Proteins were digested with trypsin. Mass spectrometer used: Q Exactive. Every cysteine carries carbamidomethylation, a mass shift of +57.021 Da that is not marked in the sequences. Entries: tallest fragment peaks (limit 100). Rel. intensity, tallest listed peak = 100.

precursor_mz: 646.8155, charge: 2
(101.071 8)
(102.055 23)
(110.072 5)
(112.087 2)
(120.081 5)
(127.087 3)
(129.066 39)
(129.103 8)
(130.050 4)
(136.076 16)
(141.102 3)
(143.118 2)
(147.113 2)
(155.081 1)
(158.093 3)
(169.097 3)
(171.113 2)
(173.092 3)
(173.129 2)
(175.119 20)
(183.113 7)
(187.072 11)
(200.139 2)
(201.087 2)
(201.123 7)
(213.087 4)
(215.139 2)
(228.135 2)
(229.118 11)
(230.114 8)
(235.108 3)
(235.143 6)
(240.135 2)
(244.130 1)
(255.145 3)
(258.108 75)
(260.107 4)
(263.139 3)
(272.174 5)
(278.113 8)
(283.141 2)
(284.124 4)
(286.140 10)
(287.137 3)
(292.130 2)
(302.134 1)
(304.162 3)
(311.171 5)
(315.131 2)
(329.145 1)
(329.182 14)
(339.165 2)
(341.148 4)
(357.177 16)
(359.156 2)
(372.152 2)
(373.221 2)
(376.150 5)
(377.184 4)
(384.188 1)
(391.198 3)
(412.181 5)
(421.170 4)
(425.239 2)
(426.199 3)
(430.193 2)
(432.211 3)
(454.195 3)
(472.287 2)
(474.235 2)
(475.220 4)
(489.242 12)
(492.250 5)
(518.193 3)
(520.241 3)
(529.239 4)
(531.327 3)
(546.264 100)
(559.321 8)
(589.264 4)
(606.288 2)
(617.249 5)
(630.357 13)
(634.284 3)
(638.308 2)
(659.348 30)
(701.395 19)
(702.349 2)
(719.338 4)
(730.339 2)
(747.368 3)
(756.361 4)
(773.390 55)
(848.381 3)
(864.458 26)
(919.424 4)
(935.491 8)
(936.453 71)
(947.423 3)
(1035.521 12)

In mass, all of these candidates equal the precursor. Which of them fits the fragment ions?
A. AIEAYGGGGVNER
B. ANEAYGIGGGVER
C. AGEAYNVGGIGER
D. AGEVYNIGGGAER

D, that is, AGEVYNIGGGAER. Ion matches (b and y): 3 for A, 4 for B, 6 for C and 14 for D.

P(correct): 0.99
Peak assignments:
101.07  a2
102.06  immonium E
112.09  immonium R-NH3
129.07  b2
136.08  immonium Y
143.12  internal IG-CO
158.09  y1-NH3
171.11  internal IG
173.09  internal AE-CO
175.12  y1
187.07  internal GE
200.14  internal NI-CO
201.09  internal AE
201.12  internal EV-CO
228.14  internal NI
229.12  internal EV
230.11  a3
235.14  internal VY-CO
258.11  b3
263.14  internal VY
278.11  internal YN
286.14  internal GEV
287.14  y2-NH3
304.16  y2
315.13  internal GGAE
329.18  a4
339.17  b4-H2O
357.18  b4
377.18  internal VYN
391.20  internal YNI
489.24  y5
520.24  b5
529.24  y6-NH3
546.26  y6
606.29  a6
634.28  b6
638.31  prec-NH3^2+
659.35  y7
730.34  b7-NH3
747.37  b7
756.36  y8-NH3
773.39  y8
919.42  y9-NH3
936.45  y9
1035.52  y10
Likely co-fragmented peptide: GAETAYAASVTPR/2 at m/z 647.33, with y2 272.17, b4 359.16, y3 373.22, b5 430.19, y4 472.29, y5 559.32, y6 630.36, y7 701.40, y8 864.46, y9 935.49